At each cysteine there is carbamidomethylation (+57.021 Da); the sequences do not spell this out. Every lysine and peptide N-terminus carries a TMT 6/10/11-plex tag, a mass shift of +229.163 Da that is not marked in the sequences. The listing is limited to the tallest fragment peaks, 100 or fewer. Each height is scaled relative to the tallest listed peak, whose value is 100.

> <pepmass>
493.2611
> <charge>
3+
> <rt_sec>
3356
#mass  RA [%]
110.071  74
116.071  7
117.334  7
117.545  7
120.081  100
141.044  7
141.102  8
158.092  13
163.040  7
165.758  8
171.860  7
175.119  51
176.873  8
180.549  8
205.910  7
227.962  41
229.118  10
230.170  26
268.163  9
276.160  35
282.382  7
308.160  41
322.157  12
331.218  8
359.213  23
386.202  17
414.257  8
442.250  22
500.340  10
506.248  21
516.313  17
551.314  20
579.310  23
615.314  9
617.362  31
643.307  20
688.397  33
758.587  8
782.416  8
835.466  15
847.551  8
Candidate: EM(ox)HFATILDR
Confidence in the match: 99%
Modifications: oxidation on M2 | Calculated mass: 1476.7598 Da | Precursor mass error: +1.1 ppm | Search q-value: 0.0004 | Neutral mass: 1476.761 Da | Order not shown by the fragments: I7-D9
Fragment matches: 110.071 = imm(H) | 120.081 = imm(F) | 158.092 = y1-NH3 | 175.119 = y1 | 229.118 = LD internal | 230.170 = intact tag | 322.157 = b3++ | 331.218 = a1 | 359.213 = b1 | 386.202 = y3-NH3 | 442.250 = b2-CH4SO | 506.248 = b2 | 516.313 = y4 | 579.310 = b3-CH4SO | 615.314 = a3 | 617.362 = y5 | 643.307 = b3 | 688.397 = y6 | 835.466 = y7

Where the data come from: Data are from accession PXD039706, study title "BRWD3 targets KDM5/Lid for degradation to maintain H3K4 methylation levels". The sample analysed here came from Drosophila melanogaster. Digested with trypsin. The measurements used Orbitrap Fusion as the mass spectrometer and HCD for fragmentation.